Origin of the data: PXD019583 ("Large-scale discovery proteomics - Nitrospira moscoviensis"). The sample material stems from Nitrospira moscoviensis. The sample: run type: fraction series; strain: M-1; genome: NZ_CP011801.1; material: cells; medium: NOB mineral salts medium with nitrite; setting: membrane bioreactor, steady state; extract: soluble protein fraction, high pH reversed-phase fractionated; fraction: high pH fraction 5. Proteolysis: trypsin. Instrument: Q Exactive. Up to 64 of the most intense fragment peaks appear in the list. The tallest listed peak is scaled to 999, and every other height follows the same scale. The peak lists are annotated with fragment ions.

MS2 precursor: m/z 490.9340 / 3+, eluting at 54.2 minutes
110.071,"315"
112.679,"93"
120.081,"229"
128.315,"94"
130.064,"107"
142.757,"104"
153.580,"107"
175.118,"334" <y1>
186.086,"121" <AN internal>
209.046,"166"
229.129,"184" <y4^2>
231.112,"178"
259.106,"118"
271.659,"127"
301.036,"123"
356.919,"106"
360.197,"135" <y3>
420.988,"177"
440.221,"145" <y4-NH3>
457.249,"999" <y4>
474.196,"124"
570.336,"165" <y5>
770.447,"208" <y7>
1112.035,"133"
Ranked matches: {"SDANTIVTVLPGQR": "90%"}
Modifications: none
Molecular formula: C62H107N19O22
Calculated mass: 1469.7838 Da
Precursor error: -2.5 ppm
Share of listed intensity explained: 50%
Bond coverage: 5 of 13
Source protein: Tyrosine--tRNA ligase (tyrS, A0A0K2GCB0)
Measured neutral mass: 1469.780 Da
Order taken from the database: S1-V7, T8-V9, G12-Q13